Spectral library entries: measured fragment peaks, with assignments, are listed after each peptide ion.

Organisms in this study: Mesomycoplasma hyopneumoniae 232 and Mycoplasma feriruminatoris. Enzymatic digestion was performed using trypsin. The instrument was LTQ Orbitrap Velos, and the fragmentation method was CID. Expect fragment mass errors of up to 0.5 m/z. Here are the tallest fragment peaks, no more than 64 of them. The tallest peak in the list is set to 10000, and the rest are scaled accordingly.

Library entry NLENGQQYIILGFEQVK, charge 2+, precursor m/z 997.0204
503.3:746 y4
639.3:418 b6-NH3
650.4:1105 y5
702.4:492
703.4:402
707.4:9634 y6
708.4:2137 y6+i
750.3:489
767.4:817 b7-NH3
820.5:8242 y7
821.5:2515 y7+i
844.3:398
883.6:691 y15(2+)
896.6:591
898.6:370
912.6:709
913.5:825
914.5:428
916.7:465 y8-NH3
928.8:402
929.5:793 b8-H2O
930.5:1414 b8-NH3
931.7:887
933.6:10000 y8
934.6:3235 y8+i
939.0:428
946.8:674
947.5:727 b8
957.5:382
960.5:430
1025.5:621
1026.5:1034
1042.7:925
1043.6:1906
1044.5:482
1046.7:3940 y9
1047.7:1589 y9+i
1060.6:1470 b9
1061.6:820 b9+i
1122.5:417
1139.6:847
1155.5:968
1156.6:1597 b10-NH3
1157.6:523 b10-NH3+i
1173.7:1763 b10
1174.7:728 b10+i
1209.7:3987 y10
1210.7:2900 y10+i
1252.8:471
1268.8:412 b11-H2O
1269.7:1495 b11-NH3
1270.7:626 b11-NH3+i
1286.8:1852 b11
1287.7:837 b11+i
1337.9:2494 y11
1338.8:1561 y11+i
1466.0:374 y12
1490.9:395 b13
1491.9:409 b13+i
1522.9:1307 y13
1523.9:710 y13+i
1619.8:570 b14
1636.9:1333 y14
1638.0:1160 y14+i
Probability correct: 0.99